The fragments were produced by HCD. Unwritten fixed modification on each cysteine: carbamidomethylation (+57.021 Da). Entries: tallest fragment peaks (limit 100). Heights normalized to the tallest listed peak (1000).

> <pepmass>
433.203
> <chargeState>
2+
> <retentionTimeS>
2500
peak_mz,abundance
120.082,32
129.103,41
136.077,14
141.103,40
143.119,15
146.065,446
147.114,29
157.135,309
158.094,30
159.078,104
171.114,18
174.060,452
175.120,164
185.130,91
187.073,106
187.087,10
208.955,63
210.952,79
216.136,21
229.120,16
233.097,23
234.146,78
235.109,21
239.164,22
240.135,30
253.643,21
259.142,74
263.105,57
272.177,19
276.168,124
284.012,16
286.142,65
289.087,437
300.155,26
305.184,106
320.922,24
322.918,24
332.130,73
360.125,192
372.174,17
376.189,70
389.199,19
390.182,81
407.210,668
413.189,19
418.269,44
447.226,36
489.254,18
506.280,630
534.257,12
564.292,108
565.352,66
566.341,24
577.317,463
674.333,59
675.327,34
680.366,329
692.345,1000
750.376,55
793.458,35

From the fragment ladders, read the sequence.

The precursor m/z of 433.203 at charge 2+ translates to a neutral mass of 864.391 Da.

y ions, from the C-terminus, starting at water plus a proton (19.018):
y1 175.120: +156.102 = R
y2 276.168: +101.048 = T
y3 407.210: +131.042 = M
y4 506.280: +99.070 = V
y5 577.317: +71.037 = A
y6 692.345: +115.028 = D
What is left from the last y ion to MH+: 173.05 = M with the terminal +42.01

b ladder from the N-terminus, baseline proton = 1.007:
b1 174.060: +173.053 = M with the terminal +42.01
b2 289.087: +115.027 = D
b3 360.125: +71.038 = A

We match the spectrum to [+42.0106]-MDAVMTR, calculated mass 864.383 Da.

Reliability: 99%
Ion assignments:
y1+	175.120
y2+	276.168
y3+	407.210
y4+	506.280
y4++	253.643
y5+	577.317
y6+	692.345
b1+	174.060
b2+	289.087
b3+	360.125
y1-NH3+	158.094
y2-NH3+	259.142
y3-H2O+	389.199
y3-NH3+	390.182
y4-NH3+	489.254
y6-H2O+	674.333
a1+	146.065
a3+	332.130
internal AV-CO	143.119
internal DA-CO	159.078
internal AV	171.114
internal DA	187.073
internal MT	233.097
internal DAV	286.142